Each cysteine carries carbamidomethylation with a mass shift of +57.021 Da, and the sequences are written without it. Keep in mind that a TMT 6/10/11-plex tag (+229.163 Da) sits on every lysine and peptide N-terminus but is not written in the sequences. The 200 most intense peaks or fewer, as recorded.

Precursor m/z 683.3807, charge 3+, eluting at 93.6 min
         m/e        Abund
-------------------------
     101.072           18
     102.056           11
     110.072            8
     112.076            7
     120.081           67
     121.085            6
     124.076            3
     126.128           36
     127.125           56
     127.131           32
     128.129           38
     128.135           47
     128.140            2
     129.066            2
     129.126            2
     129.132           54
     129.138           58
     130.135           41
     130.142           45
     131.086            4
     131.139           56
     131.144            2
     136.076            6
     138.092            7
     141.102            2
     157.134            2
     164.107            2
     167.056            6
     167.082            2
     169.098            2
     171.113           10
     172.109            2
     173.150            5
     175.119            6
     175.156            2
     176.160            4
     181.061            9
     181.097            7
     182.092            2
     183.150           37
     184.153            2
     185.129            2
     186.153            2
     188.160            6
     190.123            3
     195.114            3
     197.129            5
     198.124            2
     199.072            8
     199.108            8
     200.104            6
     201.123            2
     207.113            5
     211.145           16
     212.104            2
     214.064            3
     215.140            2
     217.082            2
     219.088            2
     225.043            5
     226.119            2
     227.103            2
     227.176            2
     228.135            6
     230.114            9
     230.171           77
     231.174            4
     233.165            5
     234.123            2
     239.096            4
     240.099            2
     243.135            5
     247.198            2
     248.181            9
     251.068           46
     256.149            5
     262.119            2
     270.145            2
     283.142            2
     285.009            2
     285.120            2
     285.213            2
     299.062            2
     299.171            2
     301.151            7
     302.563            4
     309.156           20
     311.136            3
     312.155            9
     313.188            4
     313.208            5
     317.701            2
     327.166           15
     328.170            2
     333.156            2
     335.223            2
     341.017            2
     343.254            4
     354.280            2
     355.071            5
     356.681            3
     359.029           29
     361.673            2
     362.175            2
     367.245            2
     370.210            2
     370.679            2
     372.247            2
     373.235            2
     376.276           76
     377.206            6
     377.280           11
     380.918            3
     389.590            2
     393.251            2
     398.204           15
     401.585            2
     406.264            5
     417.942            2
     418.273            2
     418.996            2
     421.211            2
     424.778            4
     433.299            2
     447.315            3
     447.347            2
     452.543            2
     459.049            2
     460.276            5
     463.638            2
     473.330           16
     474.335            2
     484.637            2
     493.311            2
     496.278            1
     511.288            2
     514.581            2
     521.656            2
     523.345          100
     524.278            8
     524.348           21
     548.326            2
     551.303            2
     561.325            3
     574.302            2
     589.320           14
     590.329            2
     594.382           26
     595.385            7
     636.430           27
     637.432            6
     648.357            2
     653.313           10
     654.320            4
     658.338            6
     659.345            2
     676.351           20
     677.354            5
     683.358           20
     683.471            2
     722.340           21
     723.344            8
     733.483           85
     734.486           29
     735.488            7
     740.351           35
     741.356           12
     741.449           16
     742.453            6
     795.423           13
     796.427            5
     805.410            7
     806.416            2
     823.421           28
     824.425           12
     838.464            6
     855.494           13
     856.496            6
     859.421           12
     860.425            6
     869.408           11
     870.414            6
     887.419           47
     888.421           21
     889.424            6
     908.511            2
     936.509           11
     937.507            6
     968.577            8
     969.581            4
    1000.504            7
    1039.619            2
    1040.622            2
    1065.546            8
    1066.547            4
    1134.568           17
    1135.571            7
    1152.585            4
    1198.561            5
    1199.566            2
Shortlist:
1) M(ox)FESFIESVPLFK	0.99
Molecular formula: C92[13C]8H152N16[15N]2O25S | Precursor mass error: +4.7 ppm | Matched intensity: 64% | Cleavages seen: 10 of 12 | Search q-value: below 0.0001 | From protein: cAMP-dependent protein kinase type II-alpha regulatory subunit (Prkar2a, P12367) | Position in protein: 248-260 | Neutral mass: 2047.120 Da | Residues the ladder does not order: E7-V9
Assignments: 523.35 [y2]; 733.48 [y4]; 230.17 [whole tag]; 376.28 [y1]; 120.08 [Imm-F]; 129.14 [reporter]; 131.14 [reporter]; 127.13 [reporter]; 129.13 [reporter]; 887.42 [b5]; 128.14 [reporter]; 130.14 [reporter]; 130.14 [reporter]; 128.13 [reporter]; 126.13 [reporter]; 740.35 [b4]; 127.13 [reporter]; 734.49 [y4+i]; 823.42 [b5-CH4SO]; 636.43 [y3]; 722.34 [b4-H2O]; 524.35 [y2+i]; 888.42 [b5+i]; 676.35 [b4-CH4SO]; 589.32 [b3-CH4SO]; 859.42 [a5]; 741.36 [b4+i]; 824.43 [b5-CH4SO+i]; 869.41 [b5-H2O]; 936.51 [b6-CH4SO]; 102.06 [Imm-E]; 377.28 [y1+i]; 653.31 [b3]; 524.28 [b2]; 723.34 [b4-H2O+i]; 1065.55 [b7-CH4SO]; 1000.50 [b6]; 735.49 [y4+2i]; 937.51 [b6-CH4SO+i]; 889.42 [b5+2i]; 121.09 [Imm-F+i]; 637.43 [y3+i]; 870.41 [b5-H2O+i]; 377.21 [b1]; 860.43 [a5+i]; 677.35 [b4-CH4SO+i]; 1198.56 [b8-H2O]; 460.28 [b2-CH4SO]; 1066.55 [b7-CH4SO+i]; 654.32 [b3+i]; 231.17 [whole tag+i]; 1152.59 [b8-CH4SO]; 590.33 [b3-CH4SO+i]; 129.13 [reporter]; 1199.57 [b8-H2O+i]; 367.25 [y4^2]; 128.14 [reporter]; 131.14 [reporter]; 496.28 [a2]

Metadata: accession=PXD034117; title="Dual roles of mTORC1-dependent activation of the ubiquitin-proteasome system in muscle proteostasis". Material from Mus musculus was analysed. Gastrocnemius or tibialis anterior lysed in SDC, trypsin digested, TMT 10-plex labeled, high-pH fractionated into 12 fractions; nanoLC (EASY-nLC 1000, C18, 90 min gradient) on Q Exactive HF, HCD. Recorded for this sample: material: skeletal muscle. Protein cleavage by trypsin. Recorded on Q Exactive HF.